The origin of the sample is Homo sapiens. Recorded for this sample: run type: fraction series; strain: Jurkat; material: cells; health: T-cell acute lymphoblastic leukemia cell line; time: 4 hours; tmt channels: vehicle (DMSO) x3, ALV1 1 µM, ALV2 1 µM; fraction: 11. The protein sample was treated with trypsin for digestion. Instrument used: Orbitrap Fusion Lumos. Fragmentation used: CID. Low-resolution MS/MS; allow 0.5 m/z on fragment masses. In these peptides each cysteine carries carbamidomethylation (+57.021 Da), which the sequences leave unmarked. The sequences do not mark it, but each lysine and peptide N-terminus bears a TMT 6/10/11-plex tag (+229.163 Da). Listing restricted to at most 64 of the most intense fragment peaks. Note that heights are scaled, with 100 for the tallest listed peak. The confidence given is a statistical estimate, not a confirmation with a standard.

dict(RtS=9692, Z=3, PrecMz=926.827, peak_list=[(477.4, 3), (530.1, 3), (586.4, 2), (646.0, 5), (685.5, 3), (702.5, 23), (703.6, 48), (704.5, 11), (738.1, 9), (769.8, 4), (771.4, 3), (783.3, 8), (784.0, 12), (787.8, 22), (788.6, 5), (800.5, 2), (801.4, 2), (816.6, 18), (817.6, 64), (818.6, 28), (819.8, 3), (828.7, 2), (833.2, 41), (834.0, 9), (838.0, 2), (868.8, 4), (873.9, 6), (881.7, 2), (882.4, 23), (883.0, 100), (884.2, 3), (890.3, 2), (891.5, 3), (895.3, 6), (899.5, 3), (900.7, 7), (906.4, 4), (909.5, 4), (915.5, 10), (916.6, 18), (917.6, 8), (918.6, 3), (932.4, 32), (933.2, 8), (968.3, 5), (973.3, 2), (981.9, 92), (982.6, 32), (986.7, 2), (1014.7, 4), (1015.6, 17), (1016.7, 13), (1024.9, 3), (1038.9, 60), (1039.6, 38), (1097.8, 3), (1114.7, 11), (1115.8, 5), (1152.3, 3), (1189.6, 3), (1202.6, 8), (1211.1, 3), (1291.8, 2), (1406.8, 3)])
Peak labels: 981.9 = b16^2, 817.6 = y5, 1038.9 = b17^2, 703.6 = b11^2, 833.2 = b13^2, 932.4 = b15^2, 818.6 = y5 iso1, 882.4 = b14^2, 702.5 = y4, 916.6 = y6, 1015.6 = y7, 1016.7 = y7 iso1, 1114.7 = y8, 917.6 = y6 iso1, 1202.6 = b20^2, 646.0 = b10^2, 1115.8 = y8 iso1, 1189.6 = b9, 477.4 = y2, 1097.8 = y8-NH3, 771.4 = b5, 899.5 = y6-NH3, 685.5 = y4-NH3, 800.5 = y5-NH3
Likeliest peptide: GHFEAFGTLTDCVVVVN[Deamidated]PQTK [0.90] or GHFEAFGTLTDCVVVVNPQ[Deamidated]TK [0.10]
Same sequence; the site is what is uncertain.
Elemental formula: C119[13C]8H198N28[15N]2O37S
Explained intensity: 58%
Protein match: Heterogeneous nuclear ribonucleoprotein A0 (HNRNPA0, Q13151)
Location: 25-45
Measured neutral mass: 2777.459 Da
Order not shown by the fragments: G1-A5, F6-L9, C12-V13, P18-Q19